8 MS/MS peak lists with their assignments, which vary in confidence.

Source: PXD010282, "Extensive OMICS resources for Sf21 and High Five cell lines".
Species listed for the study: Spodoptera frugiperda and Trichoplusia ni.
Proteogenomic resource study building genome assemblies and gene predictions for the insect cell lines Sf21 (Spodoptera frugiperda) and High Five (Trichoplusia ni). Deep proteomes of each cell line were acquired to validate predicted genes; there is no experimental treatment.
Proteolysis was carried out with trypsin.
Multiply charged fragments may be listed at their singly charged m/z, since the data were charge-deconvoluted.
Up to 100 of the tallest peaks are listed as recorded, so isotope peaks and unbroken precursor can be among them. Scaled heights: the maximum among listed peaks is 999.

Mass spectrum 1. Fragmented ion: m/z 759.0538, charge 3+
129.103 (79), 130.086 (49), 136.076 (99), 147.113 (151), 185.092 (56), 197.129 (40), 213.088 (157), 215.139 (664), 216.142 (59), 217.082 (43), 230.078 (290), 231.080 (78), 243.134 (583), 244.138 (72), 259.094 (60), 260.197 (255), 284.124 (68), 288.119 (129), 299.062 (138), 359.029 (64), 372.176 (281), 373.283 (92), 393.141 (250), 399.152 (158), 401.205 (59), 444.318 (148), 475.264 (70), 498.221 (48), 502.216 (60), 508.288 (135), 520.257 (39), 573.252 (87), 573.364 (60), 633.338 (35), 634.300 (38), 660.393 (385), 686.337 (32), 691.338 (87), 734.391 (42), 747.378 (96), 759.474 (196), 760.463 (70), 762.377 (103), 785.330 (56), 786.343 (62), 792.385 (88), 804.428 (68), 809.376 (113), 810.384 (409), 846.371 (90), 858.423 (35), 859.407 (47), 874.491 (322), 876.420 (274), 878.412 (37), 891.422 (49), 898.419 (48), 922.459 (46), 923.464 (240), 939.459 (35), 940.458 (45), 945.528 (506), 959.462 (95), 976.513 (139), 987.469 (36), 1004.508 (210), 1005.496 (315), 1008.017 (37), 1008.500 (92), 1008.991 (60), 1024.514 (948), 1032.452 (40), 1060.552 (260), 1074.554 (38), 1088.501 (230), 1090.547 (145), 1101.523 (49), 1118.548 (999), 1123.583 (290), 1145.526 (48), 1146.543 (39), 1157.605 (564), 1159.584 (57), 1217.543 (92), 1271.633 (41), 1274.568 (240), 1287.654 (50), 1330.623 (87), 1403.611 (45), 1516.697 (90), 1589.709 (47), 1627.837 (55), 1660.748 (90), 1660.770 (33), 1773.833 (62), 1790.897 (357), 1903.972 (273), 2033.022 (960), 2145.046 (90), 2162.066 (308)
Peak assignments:
147.113 → y1 +K
260.197 → y2 +L
373.283 → y3 +I
444.318 → y4 +A
573.364 → y5 +E
660.393 → y6 +S
874.491 → y8 +DV
945.528 → y9 +A
1060.552 → y10 +D
1157.605 → y11 +P
1627.837 → y15
1790.897 → y16 +Y
1903.972 → y17 +I
2033.022 → y18 +E
2162.066 → y19 +E
243.134 → b2 +LE
372.176 → b3 +E
804.428 → b6 +IYR
1004.508 → b8 +AE
1118.548 → b9 +N
1330.623 → b11 +PD
1516.697 → b13 +AD
129.103 → y1-H2O
130.086 → y1-NH3
1008.017 → y18-H2O^2
2145.046 → y19-NH3
1101.523 → b9-NH3
215.139 → a2
976.513 → a8
185.092 → internal-PD-CO
213.088 → internal-PD
217.082 → internal-SE
259.094 → internal-EE
284.124 → internal-PDA
288.119 → internal-SEA
399.152 → internal-PDAD
401.205 → internal-SEAI
498.221 → internal-PDADV
136.076 → Imm-Y
216.142 → a2 13C
244.138 → b2 13C
Putative IDs:
1) LEEIYRAENPDADVSEAILK, probability 0.99
Calculated mass: 2274.1380 Da

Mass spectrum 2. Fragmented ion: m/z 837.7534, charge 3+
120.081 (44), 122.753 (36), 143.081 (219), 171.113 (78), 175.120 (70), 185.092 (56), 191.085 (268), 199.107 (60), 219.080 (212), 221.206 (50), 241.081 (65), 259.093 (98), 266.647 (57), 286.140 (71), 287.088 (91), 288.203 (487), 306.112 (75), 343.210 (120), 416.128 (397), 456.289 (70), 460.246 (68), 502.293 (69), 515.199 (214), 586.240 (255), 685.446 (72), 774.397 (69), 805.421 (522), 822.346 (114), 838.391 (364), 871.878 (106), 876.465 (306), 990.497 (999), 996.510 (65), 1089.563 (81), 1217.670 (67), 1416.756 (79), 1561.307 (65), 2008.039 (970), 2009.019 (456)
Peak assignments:
175.120 → y1 +R
343.210 → y3 +PA
456.289 → y4 +I
805.421 → y7 +GYE
876.465 → y8 +A
990.497 → y9 +N
1089.563 → y10 +V
2008.039 → y18
219.080 → b2 +SM
306.112 → b3 +S
191.085 → a2
171.113 → internal-PT-CO
185.092 → internal-SP
199.107 → internal-PT
286.140 → internal-SPT
120.081 → Imm-F
Putative IDs:
1) SMSPTPPLHFAQQVNAGYEIPAR, probability 0.90
Calculated mass: 2510.2376 Da

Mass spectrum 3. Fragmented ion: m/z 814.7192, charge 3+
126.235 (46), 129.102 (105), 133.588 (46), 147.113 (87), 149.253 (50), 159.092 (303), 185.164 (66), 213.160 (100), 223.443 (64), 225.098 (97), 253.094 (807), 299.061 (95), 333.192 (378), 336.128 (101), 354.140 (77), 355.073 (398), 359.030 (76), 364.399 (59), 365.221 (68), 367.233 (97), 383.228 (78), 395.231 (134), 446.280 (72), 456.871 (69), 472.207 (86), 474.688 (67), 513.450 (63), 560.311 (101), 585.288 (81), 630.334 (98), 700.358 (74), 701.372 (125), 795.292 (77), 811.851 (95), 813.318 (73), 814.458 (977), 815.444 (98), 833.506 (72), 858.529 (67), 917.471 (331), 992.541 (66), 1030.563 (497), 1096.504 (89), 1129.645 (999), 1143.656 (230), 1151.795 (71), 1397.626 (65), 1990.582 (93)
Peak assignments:
147.113 → y1 +K
333.192 → y2 +W
446.280 → y3 +I
560.311 → y4 +N
917.471 → y7 +DEL
1030.563 → y8 +L
1143.656 → y9 +L
253.094 → b2 +DH
354.140 → b3 +T
129.102 → y1-H2O
336.128 → b3-H2O
795.292 → b7-H2O
811.851 → b14-H2O^2
225.098 → a2
472.207 → internal-NDEL
159.092 → Imm-W
Putative IDs:
1) DHTEQDSKNDELLDELNIWK, probability 0.90
Calculated mass: 2441.1347 Da

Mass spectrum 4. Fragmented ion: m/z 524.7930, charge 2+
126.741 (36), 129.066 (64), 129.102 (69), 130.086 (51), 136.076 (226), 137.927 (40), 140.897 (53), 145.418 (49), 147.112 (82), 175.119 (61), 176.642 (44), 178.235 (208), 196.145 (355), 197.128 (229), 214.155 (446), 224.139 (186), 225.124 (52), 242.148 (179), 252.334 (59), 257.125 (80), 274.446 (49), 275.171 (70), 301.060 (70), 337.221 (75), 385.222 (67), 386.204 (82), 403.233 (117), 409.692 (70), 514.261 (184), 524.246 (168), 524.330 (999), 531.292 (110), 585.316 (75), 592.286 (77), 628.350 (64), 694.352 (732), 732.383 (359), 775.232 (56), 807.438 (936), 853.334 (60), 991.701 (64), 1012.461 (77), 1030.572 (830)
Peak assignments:
147.112 → y1 +K
275.171 → y2 +Q
403.233 → y3 +Q
531.292 → y4 +Q
694.352 → y5 +Y
807.438 → y6 +I
242.148 → b2 +QI
129.102 → y1-H2O
130.086 → y1-NH3
385.222 → y3-H2O
386.204 → y3-NH3
514.261 → y4-NH3
224.139 → b2-H2O
225.124 → b2-NH3
337.221 → b3-H2O
628.350 → b5-H2O
214.155 → a2
257.125 → internal-QQ
136.076 → Imm-Y
Putative IDs:
1) QIIYQQQK, probability 0.99
Calculated mass: 1047.5713 Da

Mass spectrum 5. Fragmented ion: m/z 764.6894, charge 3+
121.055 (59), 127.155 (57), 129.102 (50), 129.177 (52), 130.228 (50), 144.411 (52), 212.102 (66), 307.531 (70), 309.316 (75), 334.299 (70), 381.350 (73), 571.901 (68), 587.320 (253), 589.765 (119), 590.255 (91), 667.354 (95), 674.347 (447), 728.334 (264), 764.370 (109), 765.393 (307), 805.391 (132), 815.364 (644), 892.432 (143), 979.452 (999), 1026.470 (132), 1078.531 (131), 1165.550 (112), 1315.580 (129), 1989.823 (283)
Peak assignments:
587.320 → y5
674.347 → y6 +S
805.391 → y7 +M
892.432 → y8 +S
979.452 → y9 +S
1078.531 → y10 +V
1165.550 → y11 +S
728.334 → b6
815.364 → b7 +S
1026.470 → b9 +PN
212.102 → internal-PN
Putative IDs:
1) RAENEQSPNTSVSSMSPLSDR, probability 0.99
Calculated mass: 2291.0448 Da

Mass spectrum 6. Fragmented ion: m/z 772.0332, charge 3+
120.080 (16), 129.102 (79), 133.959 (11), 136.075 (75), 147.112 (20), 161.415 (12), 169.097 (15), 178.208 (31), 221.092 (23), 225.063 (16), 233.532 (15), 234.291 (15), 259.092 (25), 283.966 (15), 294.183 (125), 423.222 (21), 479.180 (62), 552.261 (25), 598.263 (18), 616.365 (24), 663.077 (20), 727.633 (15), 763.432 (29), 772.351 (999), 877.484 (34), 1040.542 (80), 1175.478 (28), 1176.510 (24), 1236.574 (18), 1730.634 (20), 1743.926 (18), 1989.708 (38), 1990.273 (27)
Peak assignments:
147.112 → y1 +K
616.365 → y5
763.432 → y6 +F
877.484 → y7 +N
1040.542 → y8 +Y
1175.478 → b11
129.102 → a2
120.080 → Imm-F
136.075 → Imm-Y
Putative IDs:
1) GVKEDSNEDSNVYNFIDLQK, probability 0.90
Calculated mass: 2313.0761 Da

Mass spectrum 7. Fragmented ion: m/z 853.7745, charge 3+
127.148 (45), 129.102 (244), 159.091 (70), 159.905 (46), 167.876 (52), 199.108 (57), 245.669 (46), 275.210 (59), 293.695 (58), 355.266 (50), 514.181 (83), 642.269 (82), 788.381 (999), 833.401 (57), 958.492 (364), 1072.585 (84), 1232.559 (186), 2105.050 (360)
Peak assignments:
275.210 → y2 +KK
788.381 → y7
958.492 → y9 +GI
2105.050 → y19
129.102 → y1-H2O
199.108 → internal-PT
514.181 → internal-PGEDD
642.269 → internal-PGEDDK
159.091 → Imm-W
Putative IDs:
1) KQPTPPPDQWAEILGIPGEDDKK, probability 0.60

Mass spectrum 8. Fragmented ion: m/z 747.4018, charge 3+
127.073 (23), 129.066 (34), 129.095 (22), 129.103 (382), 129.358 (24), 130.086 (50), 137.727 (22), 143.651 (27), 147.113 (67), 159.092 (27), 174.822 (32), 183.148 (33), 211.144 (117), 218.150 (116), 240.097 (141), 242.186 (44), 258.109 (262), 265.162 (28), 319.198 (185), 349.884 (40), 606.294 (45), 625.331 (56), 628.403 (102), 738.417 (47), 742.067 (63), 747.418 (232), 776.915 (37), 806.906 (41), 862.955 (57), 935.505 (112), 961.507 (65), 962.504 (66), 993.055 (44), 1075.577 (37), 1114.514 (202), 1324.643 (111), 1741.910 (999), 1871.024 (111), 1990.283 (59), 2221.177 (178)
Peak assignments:
147.113 → y1 +K
218.150 → y2 +A
319.198 → y3 +T
628.403 → y6 +PIV
1741.910 → y14
935.505 → y15^2 +K
258.109 → b2 +EQ
806.906 → b12^2
961.507 → b15^2 +PIV
129.103 → y1-H2O
130.086 → y1-NH3
240.097 → b2-H2O
183.148 → internal-PL-CO
211.144 → internal-PL
242.186 → internal-LK
159.092 → Imm-W
Putative IDs:
1) EQLKPLWDREWMPIVTAK, probability 0.90
Calculated mass: 2239.1823 Da